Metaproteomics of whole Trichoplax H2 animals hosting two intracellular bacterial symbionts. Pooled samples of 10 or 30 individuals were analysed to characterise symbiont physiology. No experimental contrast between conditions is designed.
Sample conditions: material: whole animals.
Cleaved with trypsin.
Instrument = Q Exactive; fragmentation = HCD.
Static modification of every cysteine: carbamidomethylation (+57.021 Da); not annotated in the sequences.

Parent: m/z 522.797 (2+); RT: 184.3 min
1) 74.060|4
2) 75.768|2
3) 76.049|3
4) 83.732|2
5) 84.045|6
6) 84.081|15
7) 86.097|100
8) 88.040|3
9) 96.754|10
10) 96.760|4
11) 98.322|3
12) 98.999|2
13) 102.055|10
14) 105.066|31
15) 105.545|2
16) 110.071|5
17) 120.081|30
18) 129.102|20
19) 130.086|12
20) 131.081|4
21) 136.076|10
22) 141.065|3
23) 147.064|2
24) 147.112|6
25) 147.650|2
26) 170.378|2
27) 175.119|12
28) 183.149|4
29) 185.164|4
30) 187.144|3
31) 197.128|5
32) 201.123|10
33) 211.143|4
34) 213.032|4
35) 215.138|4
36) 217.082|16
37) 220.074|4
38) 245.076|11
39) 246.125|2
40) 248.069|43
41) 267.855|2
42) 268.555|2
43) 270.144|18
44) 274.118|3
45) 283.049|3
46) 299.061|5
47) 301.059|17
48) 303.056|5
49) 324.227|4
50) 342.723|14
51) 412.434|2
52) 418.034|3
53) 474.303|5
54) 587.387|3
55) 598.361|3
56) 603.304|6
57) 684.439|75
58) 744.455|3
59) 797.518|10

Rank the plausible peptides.
SCLPILVSR
Confidence: almost certain, 99%

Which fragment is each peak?
86.10 imm(L/I); 684.44 y6; 248.07 b2; 342.72 y6^2+; 175.12 y1; 797.52 y7; 474.30 y4; 211.14 internal LP; 324.23 internal LPI; 183.15 internal LP-CO; 220.07 a2; 587.39 y5

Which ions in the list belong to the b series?
b2.

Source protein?
TATA-binding protein interacting (TIP20) domain-containing protein (TRIADDRAFT_51005, B3SA82, Trichoplax adhaerens), residues 607 to 615.

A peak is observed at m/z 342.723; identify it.
The peak at m/z 342.723 belongs to y6^2+, i.e. the last 6 residues (PILVSR), charge 2+.

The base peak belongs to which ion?
The peak at m/z 86.097 is the ion imm(L/I), which here means the immonium ion of leucine or isoleucine.